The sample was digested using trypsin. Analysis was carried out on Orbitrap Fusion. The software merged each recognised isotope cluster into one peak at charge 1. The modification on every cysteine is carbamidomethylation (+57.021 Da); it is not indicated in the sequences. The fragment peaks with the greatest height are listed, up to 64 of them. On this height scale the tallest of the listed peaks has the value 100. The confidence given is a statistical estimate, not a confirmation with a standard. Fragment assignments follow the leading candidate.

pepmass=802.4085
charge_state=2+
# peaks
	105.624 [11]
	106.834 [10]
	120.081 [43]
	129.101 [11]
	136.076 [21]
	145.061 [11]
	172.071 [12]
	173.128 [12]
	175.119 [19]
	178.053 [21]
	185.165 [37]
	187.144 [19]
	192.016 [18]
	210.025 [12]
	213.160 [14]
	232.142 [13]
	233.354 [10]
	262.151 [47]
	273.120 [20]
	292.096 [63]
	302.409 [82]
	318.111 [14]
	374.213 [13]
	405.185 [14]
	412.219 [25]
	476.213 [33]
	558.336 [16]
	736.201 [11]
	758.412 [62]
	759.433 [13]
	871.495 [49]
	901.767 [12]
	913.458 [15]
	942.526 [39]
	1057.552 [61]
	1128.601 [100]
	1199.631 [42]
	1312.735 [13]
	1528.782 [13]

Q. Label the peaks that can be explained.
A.
175.119 y1 +R
232.142 y2 +G
374.213 y4 +AA
558.336 y6 +AL
758.412 y8 +AE
871.495 y9 +I
942.526 y10 +A
1057.552 y11 +D
1128.601 y12 +A
1199.631 y13 +A
1312.735 y14 +L
145.061 b2 +SG
292.096 b3 +M[Oxidation]
405.185 b4 +L
476.213 b5 +A
412.219 b5-64

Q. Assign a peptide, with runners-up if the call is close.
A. SGM[Oxidation]LAADAIAEALAAGR
Match probability: 99%
Alternatives: none close

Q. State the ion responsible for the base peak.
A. The peak at m/z 1128.601 is assigned to y12, which represents the last 12 residues (ADAIAEALAAGR), charge 1+.

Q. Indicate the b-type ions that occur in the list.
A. b2, b3, b4 and b5.